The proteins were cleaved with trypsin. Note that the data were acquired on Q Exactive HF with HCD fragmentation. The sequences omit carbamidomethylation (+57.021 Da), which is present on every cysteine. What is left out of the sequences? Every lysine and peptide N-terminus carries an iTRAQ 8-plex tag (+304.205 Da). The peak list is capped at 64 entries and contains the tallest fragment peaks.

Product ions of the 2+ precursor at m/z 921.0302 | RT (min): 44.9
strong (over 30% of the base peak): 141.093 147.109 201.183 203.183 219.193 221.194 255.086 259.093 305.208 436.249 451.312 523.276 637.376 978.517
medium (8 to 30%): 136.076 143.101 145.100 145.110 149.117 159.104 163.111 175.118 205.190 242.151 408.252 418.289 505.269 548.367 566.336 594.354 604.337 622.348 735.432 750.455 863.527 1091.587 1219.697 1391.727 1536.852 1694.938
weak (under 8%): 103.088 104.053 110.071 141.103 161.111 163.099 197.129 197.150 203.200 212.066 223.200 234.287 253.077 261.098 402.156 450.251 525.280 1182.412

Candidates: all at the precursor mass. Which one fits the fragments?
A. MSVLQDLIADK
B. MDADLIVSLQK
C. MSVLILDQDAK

A fits best. The b and y ion matches total 11 for A, 2 for B and 7 for C.

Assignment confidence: 99%
Fragment matches: 451.31 [y1] | 305.21 [intact tag] | 436.25 [b1] | 978.52 [b6] | 637.38 [y3] | 523.28 [b2] | 622.35 [b3] | 566.34 [y2] | 594.35 [a3] | 505.27 [b2-18] | 604.34 [b3-18] | 750.46 [y4] | 735.43 [b4] | 1091.59 [b7] | 863.53 [y5] | 408.25 [a1] | 1219.70 [y8] | 104.05 [imm(M)]